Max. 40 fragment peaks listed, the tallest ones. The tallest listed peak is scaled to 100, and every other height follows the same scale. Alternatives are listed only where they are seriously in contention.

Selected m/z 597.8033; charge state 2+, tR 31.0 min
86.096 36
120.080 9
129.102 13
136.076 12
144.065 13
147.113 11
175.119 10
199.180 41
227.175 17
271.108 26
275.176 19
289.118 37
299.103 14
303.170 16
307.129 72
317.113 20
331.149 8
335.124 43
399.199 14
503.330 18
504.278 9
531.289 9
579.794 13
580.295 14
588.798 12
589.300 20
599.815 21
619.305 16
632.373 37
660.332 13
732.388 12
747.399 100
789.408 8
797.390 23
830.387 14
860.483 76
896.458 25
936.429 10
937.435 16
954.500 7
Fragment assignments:
  747.399 y6
  860.483 y7
  307.129 a2
  335.124 b2
  632.373 y5
  86.096 immonium L/I
  317.113 b2-H2O
  503.330 y4
  144.065 a1
  129.102 y1-H2O
  588.798 precursor-H2O++
  136.076 immonium Y
  147.113 y1
Sequences that fit:
1. [Acetyl]-EYIDESLRK (uncertain)
Neutral mass: 1193.592 Da

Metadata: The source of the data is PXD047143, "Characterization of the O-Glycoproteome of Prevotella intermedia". The biological material was derived from Prevotella intermedia ATCC 25611 = DSM 20706. The sample: strain: ATCC 25611. Cleaved with trypsin. Acquired on Orbitrap Fusion Lumos.